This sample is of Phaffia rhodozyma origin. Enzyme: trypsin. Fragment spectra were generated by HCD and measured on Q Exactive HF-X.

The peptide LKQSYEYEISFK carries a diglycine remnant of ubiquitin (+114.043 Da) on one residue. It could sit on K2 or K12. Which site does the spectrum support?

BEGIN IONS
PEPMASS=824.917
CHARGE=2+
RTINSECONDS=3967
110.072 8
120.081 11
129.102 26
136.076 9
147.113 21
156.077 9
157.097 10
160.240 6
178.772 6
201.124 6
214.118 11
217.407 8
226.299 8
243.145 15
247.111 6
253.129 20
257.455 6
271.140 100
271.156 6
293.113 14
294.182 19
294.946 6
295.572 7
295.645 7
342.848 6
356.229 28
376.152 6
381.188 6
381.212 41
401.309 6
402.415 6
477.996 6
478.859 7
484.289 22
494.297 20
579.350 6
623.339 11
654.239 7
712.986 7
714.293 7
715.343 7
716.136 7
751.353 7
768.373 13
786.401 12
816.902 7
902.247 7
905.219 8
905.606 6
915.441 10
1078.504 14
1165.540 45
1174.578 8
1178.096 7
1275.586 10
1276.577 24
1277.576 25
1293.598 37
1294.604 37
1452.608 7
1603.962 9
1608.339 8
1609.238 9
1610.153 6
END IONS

The observation of y(3)+ at 381.212, y(9)+ at 1165.540 and y(10)+ at 1293.598 is consistent with K2 and inconsistent with K12. Localized to K2: LK[GG]QSYEYEISFK.

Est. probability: 99%
Annotated peaks: 147.11: y(1)+; 294.18: y(2)+; 381.21: y(3)+; 494.30: y(4)+; 623.34: y(5)+; 786.40: y(6)+; 915.44: y(7)+; 1078.50: y(8)+; 1165.54: y(9)+; 1293.60: y(10)+; 768.37: y(11)++; 356.23: b(2)+; 484.29: b(3)+; 129.10: y(1)-H2O+; 1275.59: y(10)-H2O+; 1276.58: y(10)-NH3+; 120.08: imm. F; 136.08: imm. Y; 1277.58: y(10)-NH3+ iso1; 1294.60: y(10)+ iso1